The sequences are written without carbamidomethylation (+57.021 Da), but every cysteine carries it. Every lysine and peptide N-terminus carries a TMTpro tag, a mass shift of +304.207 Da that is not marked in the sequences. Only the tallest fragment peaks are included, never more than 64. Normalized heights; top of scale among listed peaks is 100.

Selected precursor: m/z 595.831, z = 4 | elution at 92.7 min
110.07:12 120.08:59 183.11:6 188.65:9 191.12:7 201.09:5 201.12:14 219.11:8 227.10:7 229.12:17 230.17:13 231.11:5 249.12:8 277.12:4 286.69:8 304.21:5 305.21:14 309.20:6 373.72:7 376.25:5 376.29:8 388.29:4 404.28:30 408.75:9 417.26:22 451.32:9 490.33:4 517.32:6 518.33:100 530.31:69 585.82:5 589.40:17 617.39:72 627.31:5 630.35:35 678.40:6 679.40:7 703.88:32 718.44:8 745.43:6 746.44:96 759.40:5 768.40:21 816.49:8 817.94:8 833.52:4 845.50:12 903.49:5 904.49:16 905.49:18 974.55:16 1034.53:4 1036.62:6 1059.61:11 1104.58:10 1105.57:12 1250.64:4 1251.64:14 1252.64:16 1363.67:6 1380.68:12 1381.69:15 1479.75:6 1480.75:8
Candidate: VNVEVEFAEPEPERK
Estimated probability: 99%
Matched intensity: 74%
Bonds covered: 11 of 14
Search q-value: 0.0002
From protein: Titin (TTN, Q8WZ42)
Position in protein: 1645-1659
Protein's organism: Homo sapiens
Ion assignments: 451.32 -> y1, 304.21 -> y2^2, 833.52 -> y4, 417.26 -> y4^2, 1059.61 -> y6, 530.31 -> y6^2, 630.35 -> y8^2, 703.88 -> y9^2, 768.40 -> y10^2, 817.94 -> y11^2, 404.28 -> b1, 518.33 -> b2, 617.39 -> b3, 746.44 -> b4, 845.50 -> b5, 974.55 -> b6, 816.49 -> y4-NH3, 408.75 -> y4-NH3^2, 585.82 -> y7-H2O^2, 759.40 -> y10-H2O^2, 376.29 -> a1, 490.33 -> a2, 589.40 -> a3, 718.44 -> a4, 191.12 -> internal FA-CO, 201.09 -> internal AE, 201.12 -> internal VE-CO, 219.11 -> internal FA, 227.10 -> internal EP, 229.12 -> internal VE, 249.12 -> internal EF-CO, 277.12 -> internal EF, 120.08 -> Imm-F, 305.21 -> cleaved tag

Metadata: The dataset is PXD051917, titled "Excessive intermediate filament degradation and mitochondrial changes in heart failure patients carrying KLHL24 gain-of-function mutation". Organism of origin: Homo sapiens. Cardiomyocytes were lysed in SDS, reduced, alkylated, digested with trypsin, labelled with TMTpro, pooled and split into 20 high-pH fractions. FFPE heart tissue was digested label-free. Both were run on nanoLC C18 with Orbitrap Exploris 480 DDA. The protease used was trypsin. Mass spectrometer Orbitrap Exploris 480, fragmentation HCD.